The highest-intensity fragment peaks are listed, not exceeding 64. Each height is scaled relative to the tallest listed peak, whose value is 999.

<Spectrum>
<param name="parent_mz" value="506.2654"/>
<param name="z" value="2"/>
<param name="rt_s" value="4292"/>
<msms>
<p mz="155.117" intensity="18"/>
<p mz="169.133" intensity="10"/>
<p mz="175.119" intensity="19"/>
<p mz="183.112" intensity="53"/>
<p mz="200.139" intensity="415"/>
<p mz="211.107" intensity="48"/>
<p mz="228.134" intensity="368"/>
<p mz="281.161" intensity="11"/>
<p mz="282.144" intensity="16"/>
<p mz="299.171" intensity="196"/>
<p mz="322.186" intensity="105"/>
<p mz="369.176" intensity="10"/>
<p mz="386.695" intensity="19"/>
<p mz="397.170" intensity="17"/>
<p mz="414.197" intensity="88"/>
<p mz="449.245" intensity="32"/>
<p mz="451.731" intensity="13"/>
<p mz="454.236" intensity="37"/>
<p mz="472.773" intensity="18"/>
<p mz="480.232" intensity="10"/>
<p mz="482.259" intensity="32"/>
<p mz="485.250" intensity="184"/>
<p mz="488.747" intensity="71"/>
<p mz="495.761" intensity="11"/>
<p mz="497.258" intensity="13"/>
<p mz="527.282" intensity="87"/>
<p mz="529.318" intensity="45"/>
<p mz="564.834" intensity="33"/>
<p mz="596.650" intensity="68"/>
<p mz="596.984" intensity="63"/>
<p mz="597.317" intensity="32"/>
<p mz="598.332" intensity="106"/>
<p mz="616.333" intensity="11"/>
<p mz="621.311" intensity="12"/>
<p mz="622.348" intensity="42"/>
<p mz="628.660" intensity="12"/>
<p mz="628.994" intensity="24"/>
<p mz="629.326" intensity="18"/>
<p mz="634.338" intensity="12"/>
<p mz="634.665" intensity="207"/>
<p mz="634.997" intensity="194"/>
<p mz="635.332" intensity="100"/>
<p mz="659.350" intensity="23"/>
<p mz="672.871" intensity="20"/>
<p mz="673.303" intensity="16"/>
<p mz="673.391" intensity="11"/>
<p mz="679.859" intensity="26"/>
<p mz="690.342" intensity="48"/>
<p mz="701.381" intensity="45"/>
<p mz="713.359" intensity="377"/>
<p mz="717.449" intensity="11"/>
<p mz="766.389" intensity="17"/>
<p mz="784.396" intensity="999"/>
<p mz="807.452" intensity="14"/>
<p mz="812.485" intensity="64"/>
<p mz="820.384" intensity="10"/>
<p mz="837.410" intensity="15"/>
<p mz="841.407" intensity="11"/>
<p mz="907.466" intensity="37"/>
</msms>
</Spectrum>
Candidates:
1. NLADLYFR, 99%
Error: -2.3 ppm
Bond coverage: 7 of 7
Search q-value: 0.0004
Neutral mass: 1010.516 Da
Peak identities:
y1	175.119
a2	200.139
b2-NH3	211.107
b2	228.134
b3-H2O	281.161
b3-NH3	282.144
b3	299.171
y2	322.186
b4-NH3	397.170
b4	414.197
y7^2	449.245
y3	485.250
precursor-H2O^2	497.258
b5	527.282
y4	598.332
b6	690.342
y5	713.359
y6-H2O	766.389
y6	784.396
b7-NH3	820.384
b7	837.410

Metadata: The digesting enzyme was trypsin. Instrument = LTQ Orbitrap Velos; fragmentation = CID.